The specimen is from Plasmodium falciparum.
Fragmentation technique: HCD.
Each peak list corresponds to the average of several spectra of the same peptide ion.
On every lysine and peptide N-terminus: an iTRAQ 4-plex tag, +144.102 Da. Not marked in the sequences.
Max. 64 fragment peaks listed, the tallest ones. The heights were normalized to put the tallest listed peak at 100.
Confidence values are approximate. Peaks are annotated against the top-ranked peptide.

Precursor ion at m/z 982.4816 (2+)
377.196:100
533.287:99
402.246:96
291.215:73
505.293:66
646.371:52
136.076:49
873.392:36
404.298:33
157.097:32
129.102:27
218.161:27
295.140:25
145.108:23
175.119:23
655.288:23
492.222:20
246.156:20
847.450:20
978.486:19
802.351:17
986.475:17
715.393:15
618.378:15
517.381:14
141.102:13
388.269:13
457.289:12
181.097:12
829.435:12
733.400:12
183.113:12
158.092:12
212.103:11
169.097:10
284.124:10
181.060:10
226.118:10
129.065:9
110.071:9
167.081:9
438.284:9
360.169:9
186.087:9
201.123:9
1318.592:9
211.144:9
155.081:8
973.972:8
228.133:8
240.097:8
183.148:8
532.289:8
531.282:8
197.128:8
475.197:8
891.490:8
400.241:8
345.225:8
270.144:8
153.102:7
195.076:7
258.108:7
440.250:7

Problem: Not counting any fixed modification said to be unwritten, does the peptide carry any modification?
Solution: Modifications to report: none.

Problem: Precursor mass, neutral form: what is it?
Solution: First m/z − 1.00728, then × 2: 1962.949 Da.

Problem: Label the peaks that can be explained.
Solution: 175.119 y1 +R, 377.196 y3 +MA, 492.222 y4 +D, 655.288 y5 +Y, 802.351 y6 +F, 873.392 y7 +A, 986.475 y8 +I, 1318.592 y11 +SNM, 246.156 b1 +T, 345.225 b2 +V, 402.246 b3 +G, 533.287 b4 +M, 646.371 b5 +L, 733.400 b6 +S, 847.450 b7 +N, 978.486 b8 +M, 158.092 y1-17, 360.169 y3-17, 475.197 y4-17, 715.393 b6-18, 829.435 b7-18, 218.161 a1, 505.293 a4, 618.378 a5, 973.972 prec-17^2+, 129.102 int VG-28, 157.097 int VG, 183.113 int LS-18, 201.123 int LS, 136.076 imm. Y, 145.108 cleaved tag

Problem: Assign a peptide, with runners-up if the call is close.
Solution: TVGMLSNMIAFYDMAR - confident

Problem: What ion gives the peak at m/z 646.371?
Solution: m/z 646.371 = b5; the first 5 residues (TVGML), charge 1+.